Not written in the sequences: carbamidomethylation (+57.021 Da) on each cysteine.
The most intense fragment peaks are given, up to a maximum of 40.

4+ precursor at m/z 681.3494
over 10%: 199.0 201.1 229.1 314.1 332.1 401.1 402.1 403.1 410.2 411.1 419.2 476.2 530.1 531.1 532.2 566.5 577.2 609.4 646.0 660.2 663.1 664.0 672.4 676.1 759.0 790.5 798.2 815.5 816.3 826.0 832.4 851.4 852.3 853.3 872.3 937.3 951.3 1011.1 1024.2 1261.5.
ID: DLTDYLMKILTERGYSFVTTAER [90%]
Modified residues: none
Molecular formula: C121H192N30O39S
Theoretical neutral mass: 2721.3684 Da
Error: +0.0 ppm
Matched intensity: 40%
Bond coverage: 8 of 22
Measured neutral mass: 2721.368 Da
Residues the ladder does not order: D1-L2, T3-M7, T11-F17, T20-R23
Fragment matches: y4 = 476.2, y5 = 577.2, y6 = 676.1, y13^2 = 759.0, y14^2 = 815.5, y15^2 = 872.3, y21^3 = 832.4, b2 = 229.1, b7 = 852.3, b17^2 = 1024.2, a2 = 201.1, b7 iso1 = 853.3

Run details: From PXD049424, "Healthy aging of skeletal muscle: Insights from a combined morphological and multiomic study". Organism: Homo sapiens. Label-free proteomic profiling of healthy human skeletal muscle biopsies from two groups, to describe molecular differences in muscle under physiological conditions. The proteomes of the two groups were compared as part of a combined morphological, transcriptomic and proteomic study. Experimental condition: material: skeletal muscle biopsy; clinical group: healthy (no neuromuscular disorder); extract: whole tissue protein lysate, tryptic digest. Proteins were subjected to digestion with trypsin. Spectra were recorded on Orbitrap Fusion Lumos using HCD fragmentation. Fragment masses are of low resolution, good to about 0.5 m/z.